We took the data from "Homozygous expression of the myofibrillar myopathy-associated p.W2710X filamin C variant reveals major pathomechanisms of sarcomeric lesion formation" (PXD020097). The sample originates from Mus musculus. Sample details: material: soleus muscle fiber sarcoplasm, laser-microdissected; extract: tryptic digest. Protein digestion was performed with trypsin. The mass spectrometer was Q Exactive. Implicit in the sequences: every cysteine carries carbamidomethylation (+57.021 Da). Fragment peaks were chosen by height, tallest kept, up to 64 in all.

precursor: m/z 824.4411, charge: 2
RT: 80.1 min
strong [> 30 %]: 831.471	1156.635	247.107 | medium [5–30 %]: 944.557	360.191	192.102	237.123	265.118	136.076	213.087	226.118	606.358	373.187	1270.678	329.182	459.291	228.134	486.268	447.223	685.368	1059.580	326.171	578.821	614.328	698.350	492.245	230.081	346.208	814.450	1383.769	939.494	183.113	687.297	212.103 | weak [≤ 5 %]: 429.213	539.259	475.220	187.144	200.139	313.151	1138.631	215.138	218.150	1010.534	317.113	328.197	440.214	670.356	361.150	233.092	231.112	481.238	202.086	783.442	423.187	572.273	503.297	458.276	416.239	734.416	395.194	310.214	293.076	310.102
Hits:
#1 YTLNPDLPQFLQAK: confident
PTMs: none | Molecular formula: C77H118N18O22 | Monoisotopic mass: 1646.8668 Da | Error: +0.5 ppm | Explained intensity: 85% | Cleavages seen: 11 of 13 | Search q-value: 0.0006 | Taxon: Mus musculus | Observed mass: 1646.868 Da
Peak annotations:
mz,ion
136.076,imm(Y)
187.144,int. TL-CO
200.139,y2-H2O+
212.103,int. NP
213.087,int. PD
215.138,int. TL
218.150,y2+
226.118,int. PQ
228.134,int. LN
237.123,a2+
247.107,b2-H2O+
265.118,b2+
326.171,int. PDL
328.197,y3-H2O+
329.182,y3-NH3+
346.208,y3+
360.191,b3-H2O+
373.187,int. PQF
416.239,y7++
440.214,int. LNPD
459.291,y4+
475.220,b4-NH3+
486.268,int. LPQF
492.245,b4+
572.273,b5-NH3+
578.821,y10++
606.358,y5+
614.328,int. PQFLQ
685.368,int. PQFLQA
687.297,b6-NH3+
698.350,int. PDLPQF
734.416,y6+
814.450,y7-NH3+
831.471,y7+
944.557,y8+
1059.580,y9+
1138.631,y10-H2O+
1156.635,y10+
1270.678,y11+
1383.769,y12+